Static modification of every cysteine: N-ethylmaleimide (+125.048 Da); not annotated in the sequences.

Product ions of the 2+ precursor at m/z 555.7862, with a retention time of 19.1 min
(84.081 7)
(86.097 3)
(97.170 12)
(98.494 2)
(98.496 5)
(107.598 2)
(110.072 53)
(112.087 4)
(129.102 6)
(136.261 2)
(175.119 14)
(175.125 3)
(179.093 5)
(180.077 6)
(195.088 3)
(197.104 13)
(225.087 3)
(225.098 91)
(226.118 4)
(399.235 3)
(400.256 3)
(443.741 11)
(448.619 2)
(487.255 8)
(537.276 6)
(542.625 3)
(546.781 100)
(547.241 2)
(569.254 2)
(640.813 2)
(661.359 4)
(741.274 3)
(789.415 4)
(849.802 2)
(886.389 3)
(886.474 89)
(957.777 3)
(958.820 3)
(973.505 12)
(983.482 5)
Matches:
- HSPQSASQLR (prob. 99%)
Modified residues: none
Formula: C45H75N17O16
Precursor mass error: +0.1 ppm
Share of listed intensity explained: 81%
Bonds covered: 5 of 9
From protein: Uncharacterized protein, isoform C (CG1295, M9MRV7)
Protein positions: 430-439
Precursor neutral mass: 1109.558 Da
Stretches of unproven order: S5-L9
Annotated peaks:
546.781 precursor-H2O 2+
225.098 b(2)
886.474 y(8)
110.072 imm. H
175.119 y(1)
197.104 a(2)
973.505 y(9)
443.741 y(8) 2+
487.255 y(9) 2+
661.359 y(6)
112.087 imm. R-NH3
226.118 internal PQ
789.415 y(7)
399.235 y(3)-NH3
86.097 imm. L/I

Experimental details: The sample analysed here came from Drosophila melanogaster. The sample: strain: S2R+; material: cells; genotype: control knockdown (lacZ dsRNA). Protease for the digest: trypsin. Acquisition: HCD on Q Exactive Plus.